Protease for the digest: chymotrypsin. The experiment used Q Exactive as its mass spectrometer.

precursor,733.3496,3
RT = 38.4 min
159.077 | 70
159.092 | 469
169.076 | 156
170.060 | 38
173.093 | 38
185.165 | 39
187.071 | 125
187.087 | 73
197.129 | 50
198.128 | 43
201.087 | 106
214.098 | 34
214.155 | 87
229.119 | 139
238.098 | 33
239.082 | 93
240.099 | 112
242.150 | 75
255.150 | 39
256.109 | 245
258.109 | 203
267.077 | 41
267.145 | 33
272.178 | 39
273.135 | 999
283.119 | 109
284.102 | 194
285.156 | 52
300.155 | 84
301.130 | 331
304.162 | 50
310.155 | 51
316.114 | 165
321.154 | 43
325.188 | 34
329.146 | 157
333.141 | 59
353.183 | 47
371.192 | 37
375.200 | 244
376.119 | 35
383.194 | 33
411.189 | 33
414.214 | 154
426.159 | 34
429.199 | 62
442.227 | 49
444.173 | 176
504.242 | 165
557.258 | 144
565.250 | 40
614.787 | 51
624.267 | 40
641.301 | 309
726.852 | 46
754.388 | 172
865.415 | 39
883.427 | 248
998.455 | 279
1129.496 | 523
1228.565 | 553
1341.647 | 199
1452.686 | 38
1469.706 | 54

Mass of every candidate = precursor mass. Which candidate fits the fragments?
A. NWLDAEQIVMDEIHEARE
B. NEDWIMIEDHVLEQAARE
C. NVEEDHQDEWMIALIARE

Final answer: A, NWLDAEQIVMDEIHEARE.

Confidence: almost certain, 98%
Assigned peaks: 273.135 (a2); 1228.565 (y10); 1129.496 (y9); 159.092 (immonium W); 301.130 (b2); 641.301 (y5); 998.455 (y8); 883.427 (y7); 375.200 (y3); 258.109 (int(EQ)); 1341.647 (y11); 284.102 (b2-NH3); 444.173 (int(DAEQ)); 754.388 (y6); 316.114 (int(DAE)); 504.242 (y4); 329.146 (int(AEQ)); 414.214 (b3); 229.119 (int(LD)); 187.071 (int(DA)); 240.099 (int(EQ-H2O)); 283.119 (b2-H2O); 201.087 (int(AE)); 214.155 (int(QI-CO)); 300.155 (int(LDA)); 242.150 (int(QI)); 159.077 (int(DA-CO)); 429.199 (int(LDAE)); 1469.706 (y12); 614.787 (y10++); 304.162 (y2); 442.227 (int(AEQI)); 353.183 (int(EQI-H2O)); 321.154 (y5++); 565.250 (y9++); 865.415 (y7-H2O); 1452.686 (y12-NH3); 173.093 (int(AE-CO)); 371.192 (int(EQI)); 376.119 (int(MDE))